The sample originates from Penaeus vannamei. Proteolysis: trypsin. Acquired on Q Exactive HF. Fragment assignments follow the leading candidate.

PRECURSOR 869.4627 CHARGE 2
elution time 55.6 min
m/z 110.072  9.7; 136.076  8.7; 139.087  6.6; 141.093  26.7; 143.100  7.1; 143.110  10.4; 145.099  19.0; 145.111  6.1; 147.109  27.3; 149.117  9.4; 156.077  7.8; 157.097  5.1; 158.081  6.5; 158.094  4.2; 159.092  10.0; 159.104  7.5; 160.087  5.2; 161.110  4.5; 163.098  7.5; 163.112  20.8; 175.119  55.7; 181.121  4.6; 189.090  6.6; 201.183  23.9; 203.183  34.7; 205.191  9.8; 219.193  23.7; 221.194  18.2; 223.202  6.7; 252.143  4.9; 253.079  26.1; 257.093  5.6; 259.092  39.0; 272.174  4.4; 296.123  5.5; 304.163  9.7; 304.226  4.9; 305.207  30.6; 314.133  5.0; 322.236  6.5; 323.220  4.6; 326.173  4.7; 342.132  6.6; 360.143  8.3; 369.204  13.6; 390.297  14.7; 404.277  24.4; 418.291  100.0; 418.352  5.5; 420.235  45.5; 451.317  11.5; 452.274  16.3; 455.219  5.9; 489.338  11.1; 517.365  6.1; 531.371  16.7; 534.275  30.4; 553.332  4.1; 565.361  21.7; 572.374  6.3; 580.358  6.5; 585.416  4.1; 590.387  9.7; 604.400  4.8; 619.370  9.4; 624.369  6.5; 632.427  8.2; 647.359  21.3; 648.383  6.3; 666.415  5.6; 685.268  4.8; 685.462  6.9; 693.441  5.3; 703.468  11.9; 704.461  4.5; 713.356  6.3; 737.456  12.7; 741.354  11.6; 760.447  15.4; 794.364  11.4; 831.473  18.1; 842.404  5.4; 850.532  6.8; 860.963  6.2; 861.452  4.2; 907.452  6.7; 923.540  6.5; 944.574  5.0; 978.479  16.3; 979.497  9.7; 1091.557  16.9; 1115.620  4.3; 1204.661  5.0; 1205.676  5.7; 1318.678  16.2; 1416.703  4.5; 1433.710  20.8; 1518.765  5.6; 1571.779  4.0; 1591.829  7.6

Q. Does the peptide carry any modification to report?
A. Yes, it is modified: an iTRAQ 8-plex tag on the N-terminus.

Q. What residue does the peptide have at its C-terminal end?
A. R = arginine.

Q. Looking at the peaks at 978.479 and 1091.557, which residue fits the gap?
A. Taking the difference yields 113.078, in agreement with leucine or isoleucine (L/I), residue mass 113.084.

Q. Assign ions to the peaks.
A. 175.119 (y1); 794.364 (y6); 907.452 (y7); 978.479 (y8); 1091.557 (y9); 1204.661 (y10); 1318.678 (y11); 420.235 (b1); 534.275 (b2); 647.359 (b3); 760.447 (b4); 831.473 (b5); 944.574 (b6); 1115.620 (b8); 158.094 (y1-NH3); 619.370 (a3); 860.963 (parent-NH3++); 159.092 (imm. W)

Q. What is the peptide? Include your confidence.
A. (itraq8)-DNLLAIGNWFDR [very high, 99%]

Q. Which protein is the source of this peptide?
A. Putative neprilysin-11-like (C7M84_011761, A0A3R7SPS7), residues 329 to 340.

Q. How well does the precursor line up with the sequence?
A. Calculated m/z 869.4649 implies an error of -2.5 ppm.